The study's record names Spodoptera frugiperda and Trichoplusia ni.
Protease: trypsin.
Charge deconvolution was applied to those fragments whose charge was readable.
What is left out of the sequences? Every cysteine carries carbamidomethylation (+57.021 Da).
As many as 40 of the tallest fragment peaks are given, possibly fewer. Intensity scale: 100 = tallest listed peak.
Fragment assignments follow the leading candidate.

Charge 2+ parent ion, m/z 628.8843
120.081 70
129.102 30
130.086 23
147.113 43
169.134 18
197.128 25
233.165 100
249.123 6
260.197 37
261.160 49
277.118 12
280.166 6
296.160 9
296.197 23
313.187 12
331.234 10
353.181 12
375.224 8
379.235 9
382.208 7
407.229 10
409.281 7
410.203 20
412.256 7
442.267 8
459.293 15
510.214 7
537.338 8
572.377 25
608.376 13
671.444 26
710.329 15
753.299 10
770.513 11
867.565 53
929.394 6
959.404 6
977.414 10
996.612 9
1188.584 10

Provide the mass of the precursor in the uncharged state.
The expression (m/z − 1.00728) × 2 evaluates to 1255.754 Da.

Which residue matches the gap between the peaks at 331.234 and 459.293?
Gap: 128.059 | Match: glutamine (Q) | Residue mass: 128.059

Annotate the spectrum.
{"y1": 147.113, "y2": 260.197, "y3": 331.234, "y4": 459.293, "y5": 572.377, "y6": 671.444, "y7": 770.513, "y8": 867.565, "y9": 996.612, "b2": 261.160, "y1-H2O": 129.102, "y1-NH3": 130.086, "y4-NH3": 442.267, "a2": 233.165, "PV-CO internal": 169.134, "PV internal": 197.128, "FE-CO internal": 249.123, "FE internal": 277.118, "PVV internal": 296.197, "IQA internal": 313.187, "PVVI internal": 409.281, "VIQA internal": 412.256, "PVVIQ internal": 537.338, "PVVIQA internal": 608.376, "imm(F)": 120.081}

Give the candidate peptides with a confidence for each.
- LFEPVVIQALK (confidence 99%)

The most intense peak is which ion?
m/z 233.165 is due to a2, that is, the first 2 residues (LF), charge 1+, minus CO.

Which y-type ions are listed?
y1, y2, y3, y4, y5, y6, y7, y8 and y9.

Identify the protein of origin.
Huntingtin (LOC118270753, A0A9R0DVC5, Spodoptera frugiperda), residues 1347 to 1357 (shared; other genes: 2).